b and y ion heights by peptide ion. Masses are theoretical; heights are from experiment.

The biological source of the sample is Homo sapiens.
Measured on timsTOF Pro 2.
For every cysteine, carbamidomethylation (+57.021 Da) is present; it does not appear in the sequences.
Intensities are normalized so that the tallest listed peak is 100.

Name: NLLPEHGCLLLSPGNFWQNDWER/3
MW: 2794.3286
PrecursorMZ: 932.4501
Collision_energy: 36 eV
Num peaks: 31
304.16 63 y2
341.22 30 b3
461.22 74 b8++
490.24 68 y3
517.23 79 y7++
517.76 38 b9++
574.30 74 b10++
605.27 45 y4
630.84 68 b11++
674.36 81 b12++
719.31 49 y5
722.88 39 b13++
724.82 95 y11++
761.39 74 b7
768.34 67 y12++
808.42 35 b15++
824.88 100 y13++
847.37 34 y6
881.42 65 y14++
881.95 38 b16++
921.42 37 b8
937.96 44 y15++
1017.98 59 y16++
1033.45 52 y7
1034.51 64 b9
1147.59 37 b10
1180.52 31 y8
1228.07 30 y20++
1260.68 12 b11
1347.71 22 b12
1448.63 55 y11

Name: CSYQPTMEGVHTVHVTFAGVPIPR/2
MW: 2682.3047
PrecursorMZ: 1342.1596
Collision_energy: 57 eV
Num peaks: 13
411.13 59 b3
482.31 28 y4
539.19 47 b4
638.40 30 y6
709.44 32 y7
856.50 69 y8
868.33 72 b7
957.55 42 y9
997.38 46 b8
1054.40 40 b9
1193.68 52 y11
1290.52 55 b11
1292.75 100 y12

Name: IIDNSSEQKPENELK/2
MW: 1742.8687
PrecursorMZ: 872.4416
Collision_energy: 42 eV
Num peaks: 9
260.20 90 y2
389.24 76 y3
503.28 70 y4
729.38 39 y6
857.47 23 y7
985.53 98 y8
1015.51 41 b9
1241.60 100 b11
1484.69 34 b13

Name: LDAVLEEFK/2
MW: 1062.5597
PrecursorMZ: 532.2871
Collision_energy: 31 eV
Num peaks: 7
294.18 95 y2
423.22 100 y3
512.31 79 b5
764.42 41 y6
835.46 47 y7
917.46 41 b8
950.48 40 y8

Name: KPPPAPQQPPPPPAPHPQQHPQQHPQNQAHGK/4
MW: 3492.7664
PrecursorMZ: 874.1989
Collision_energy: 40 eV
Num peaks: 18
412.23 52 y4
422.74 71 b8++
440.23 64 y8++
471.26 54 b9++
491.30 100 b5
519.79 71 b10++
568.32 59 b11++
616.84 61 b12++
685.34 43 y12++
716.41 67 b7
817.90 88 y14++
844.47 76 b8
1047.51 45 y18++
1063.06 44 b20++
1131.55 95 y20++
1175.61 33 b22++
1180.08 50 y21++
1239.64 59 b23++

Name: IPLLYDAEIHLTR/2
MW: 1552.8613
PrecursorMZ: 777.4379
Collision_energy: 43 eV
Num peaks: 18
324.23 48 b3
389.25 42 y3
437.31 53 b4
526.31 45 y4
600.38 48 b5
639.39 54 y5
715.40 30 b6
768.44 35 y6
786.44 27 b7
839.47 61 y7
915.48 9 b8
954.50 100 y8
1028.57 14 b9
1117.56 65 y9
1165.63 8 b10
1230.65 38 y10
1343.73 15 y11
1440.78 13 y12

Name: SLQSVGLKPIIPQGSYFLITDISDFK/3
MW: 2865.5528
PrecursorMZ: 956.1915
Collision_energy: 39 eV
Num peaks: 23
294.18 56 y2
329.18 71 b3
416.21 27 b4
496.24 71 y4
512.31 49 b10++
515.28 40 b5
568.86 100 b11++
609.32 76 y5
685.39 44 b7
724.35 66 y6
813.48 26 b8
825.40 84 y7
865.94 98 y15++
910.54 73 b9
938.48 39 y8
1023.62 34 b10
1051.57 30 y9
1136.70 93 b11
1176.65 72 y21++
1198.64 38 y10
1269.70 83 y23++
1361.70 75 y11
1505.75 24 y13